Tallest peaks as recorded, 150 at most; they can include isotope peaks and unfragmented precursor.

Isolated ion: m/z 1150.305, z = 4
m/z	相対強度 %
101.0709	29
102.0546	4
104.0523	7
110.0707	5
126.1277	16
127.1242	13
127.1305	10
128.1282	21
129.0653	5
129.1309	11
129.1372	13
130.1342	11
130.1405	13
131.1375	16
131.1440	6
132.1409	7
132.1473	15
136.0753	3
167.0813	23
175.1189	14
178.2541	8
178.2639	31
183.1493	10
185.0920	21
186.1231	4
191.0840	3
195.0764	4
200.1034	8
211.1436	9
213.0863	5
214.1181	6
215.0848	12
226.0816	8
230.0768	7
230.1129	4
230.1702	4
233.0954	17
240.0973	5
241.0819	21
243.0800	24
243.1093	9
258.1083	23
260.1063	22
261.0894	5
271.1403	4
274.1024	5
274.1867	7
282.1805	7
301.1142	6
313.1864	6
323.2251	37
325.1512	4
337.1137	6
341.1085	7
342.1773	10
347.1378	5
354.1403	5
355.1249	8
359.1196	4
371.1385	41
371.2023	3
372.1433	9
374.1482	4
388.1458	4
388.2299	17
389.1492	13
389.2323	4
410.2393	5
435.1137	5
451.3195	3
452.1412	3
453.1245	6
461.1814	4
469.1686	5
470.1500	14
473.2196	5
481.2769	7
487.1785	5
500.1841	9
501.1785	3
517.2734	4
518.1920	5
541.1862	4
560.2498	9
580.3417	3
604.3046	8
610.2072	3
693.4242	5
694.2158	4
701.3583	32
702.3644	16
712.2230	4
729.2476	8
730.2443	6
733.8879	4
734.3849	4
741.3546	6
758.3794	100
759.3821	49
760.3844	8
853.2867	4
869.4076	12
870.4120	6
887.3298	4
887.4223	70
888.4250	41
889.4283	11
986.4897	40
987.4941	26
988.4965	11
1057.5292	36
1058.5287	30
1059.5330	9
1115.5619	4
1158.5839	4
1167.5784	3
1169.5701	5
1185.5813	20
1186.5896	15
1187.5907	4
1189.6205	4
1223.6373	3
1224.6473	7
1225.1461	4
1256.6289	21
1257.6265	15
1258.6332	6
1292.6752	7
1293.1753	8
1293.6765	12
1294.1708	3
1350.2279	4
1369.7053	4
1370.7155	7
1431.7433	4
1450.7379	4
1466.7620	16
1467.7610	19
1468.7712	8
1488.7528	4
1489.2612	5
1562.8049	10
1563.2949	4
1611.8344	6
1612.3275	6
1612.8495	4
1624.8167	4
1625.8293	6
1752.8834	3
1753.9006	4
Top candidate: (+304.21)-EMQENDASMQNVVFDYLHATAFQGTPLAQAVEGPSENVR
How sure: highly likely
Modified residues: a TMTpro tag on the N-terminus
Formula: C192[13C]7H306N52[15N]2O67S2
Calculated mass: 4597.1814 Da
Explained intensity: 65%
Cleavages seen: 16 of 38
Protein match: Cytochrome b-c1 complex subunit 1, mitochondrial (Uqcrc1, Q9CZ13)
Location: 171-209
Taxon: Mus musculus
Precursor neutral mass: 4597.191 Da
Stretches of unproven order: E1-F22, G24-T25
Assignments: 175.12 is y1+, 274.19 is y2+, 388.23 is y3+, 517.27 is y4+, 604.30 is y5+, 701.36 is y6+, 758.38 is y7+, 887.42 is y8+, 986.49 is y9+, 1057.53 is y10+, 1185.58 is y11+, 1256.63 is y12+, 1369.71 is y13+, 1466.76 is y14+, 733.89 is y14++, 1624.82 is y16+, 1752.88 is y17+, 371.20 is y3-NH3+, 342.18 is y6-H2O++, 741.35 is y7-NH3+, 869.41 is y8-H2O+, 1167.58 is y11-H2O+, 271.14 is internal AQA, 274.10 is internal DAS, 282.18 is internal PLA, 301.11 is internal NDA, 313.19 is internal NVV, 341.11 is internal END-H2O, 347.14 is internal SMQ, 359.12 is internal END, 371.14 is internal MQE-H2O, 374.15 is internal MQN, 388.15 is internal NDAS, 389.15 is internal MQE, 410.24 is internal PLAQ, 461.18 is internal SMQN, 473.22 is internal MQNV, 481.28 is internal PLAQA, 487.18 is internal QEND, 580.34 is internal PLAQAV, 101.07 is immonium Q, 102.05 is immonium E, 104.05 is immonium M, 110.07 is immonium H, 136.08 is immonium Y, 126.13 is reporter ion, 127.12 is reporter ion, 127.13 is reporter ion, 128.13 is reporter ion, 129.13 is reporter ion, 129.14 is reporter ion, 130.13 is reporter ion, 130.14 is reporter ion, 131.14 is reporter ion, 131.14 is reporter ion, 132.14 is reporter ion, 132.15 is reporter ion, 372.14 is internal MQE-H2O iso1, 389.23 is y3+ iso1, 702.36 is y6+ iso1, 734.38 is y14++ iso1, 759.38 is y7+ iso1, 760.38 is y7+ iso2, 870.41 is y8-H2O+ iso1, 888.43 is y8+ iso1, 889.43 is y8+ iso2, 987.49 is y9+ iso1, 988.50 is y9+ iso2, 1058.53 is y10+ iso1, 1059.53 is y10+ iso2, 1186.59 is y11+ iso1, 1187.59 is y11+ iso2, 1257.63 is y12+ iso1, 1258.63 is y12+ iso2, 1467.76 is y14+ iso1, 1468.77 is y14+ iso2, 1625.83 is y16+ iso1, 1753.90 is y17+ iso1

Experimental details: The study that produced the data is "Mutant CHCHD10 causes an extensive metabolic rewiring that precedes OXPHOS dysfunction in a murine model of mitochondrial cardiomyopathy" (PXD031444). Taxon: Mus musculus. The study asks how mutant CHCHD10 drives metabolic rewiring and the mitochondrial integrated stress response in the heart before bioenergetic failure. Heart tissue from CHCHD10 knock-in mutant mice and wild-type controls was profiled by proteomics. Digestion enzyme: trypsin. Run on Orbitrap Fusion Lumos, fragmented with HCD.